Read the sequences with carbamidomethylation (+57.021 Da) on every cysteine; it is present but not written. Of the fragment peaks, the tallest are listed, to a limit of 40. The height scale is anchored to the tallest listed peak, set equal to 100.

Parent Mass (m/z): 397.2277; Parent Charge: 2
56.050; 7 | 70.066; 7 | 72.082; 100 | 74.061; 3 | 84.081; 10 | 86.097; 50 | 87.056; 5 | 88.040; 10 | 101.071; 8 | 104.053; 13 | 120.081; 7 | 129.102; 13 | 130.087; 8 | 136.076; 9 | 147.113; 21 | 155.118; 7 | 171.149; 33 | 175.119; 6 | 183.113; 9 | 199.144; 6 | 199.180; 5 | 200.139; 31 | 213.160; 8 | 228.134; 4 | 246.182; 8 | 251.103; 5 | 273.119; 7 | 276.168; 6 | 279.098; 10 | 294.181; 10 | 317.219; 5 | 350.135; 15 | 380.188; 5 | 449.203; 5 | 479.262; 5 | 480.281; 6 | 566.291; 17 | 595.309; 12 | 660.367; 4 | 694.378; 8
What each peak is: 147.11 (y1 +K), 246.18 (y2 +V), 317.22 (y3 +A), 480.28 (y4 +Y), 595.31 (y5 +D), 694.38 (y6 +V), 199.14 (b2 +VV), 129.10 (y1-H2O), 130.09 (y1-NH3), 171.15 (a2), 251.10 (int DY-CO), 279.10 (int DY), 350.14 (int DYA), 449.20 (int VDYA), 72.08 (immonium V), 84.08 (immonium K-NH3), 88.04 (immonium D), 136.08 (immonium Y)
First choice: VVDYAVK 0.99
Calculated monoisotopic mass: 792.4382 Da
Error: +3.4 ppm
Intensity explained: 56%
Backbone bonds with an ion: 6 of 6
Stretches of unproven order: none

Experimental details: Proteolytic enzyme: trypsin. The fragments were produced by HCD.